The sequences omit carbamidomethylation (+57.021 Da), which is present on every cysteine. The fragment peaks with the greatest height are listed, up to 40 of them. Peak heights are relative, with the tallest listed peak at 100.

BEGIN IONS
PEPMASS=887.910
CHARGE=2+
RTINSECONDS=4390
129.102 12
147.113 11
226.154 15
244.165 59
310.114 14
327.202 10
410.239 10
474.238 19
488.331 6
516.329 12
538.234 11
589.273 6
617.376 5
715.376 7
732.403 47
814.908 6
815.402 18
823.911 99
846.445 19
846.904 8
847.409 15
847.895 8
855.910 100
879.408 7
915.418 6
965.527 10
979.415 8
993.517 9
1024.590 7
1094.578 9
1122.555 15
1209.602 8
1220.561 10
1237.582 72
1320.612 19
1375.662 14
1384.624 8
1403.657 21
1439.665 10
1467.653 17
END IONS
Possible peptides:
#1 RVFITDNFEDM[Oxidation]M[Oxidation]PK | 99%
Modified residues: oxidation on M11 and oxidation on M12
Elemental formula: C77H119N19O25S2
Monoisotopic mass: 1773.8066 Da
Intensity explained: 64%
Neutral mass: 1773.805 Da
Assigned peaks: 129.102 is y1-H2O | 147.113 is y1 | 226.154 is y2-H2O | 244.165 is y2 | 327.202 is y3-CH4SO | 474.238 is y4-CH4SO | 488.331 is a4 | 516.329 is b4 | 538.234 is y4 | 617.376 is b5 | 715.376 is b6-NH3 | 732.403 is b6 | 846.445 is b7 | 855.910 is precursor-CH4SO(2+) | 979.415 is y8-CH4SO | 993.517 is b8 | 1122.555 is b9 | 1220.561 is b10-NH3 | 1237.582 is b10 | 1320.612 is b11-CH4SO | 1384.624 is b11 | 1467.653 is b12-CH4SO

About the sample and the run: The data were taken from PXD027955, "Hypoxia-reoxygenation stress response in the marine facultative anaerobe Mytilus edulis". Organism(s): Mytilus edulis. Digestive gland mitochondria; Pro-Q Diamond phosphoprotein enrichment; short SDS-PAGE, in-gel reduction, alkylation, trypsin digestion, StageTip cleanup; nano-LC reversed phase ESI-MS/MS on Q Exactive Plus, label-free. The sample was digested using trypsin.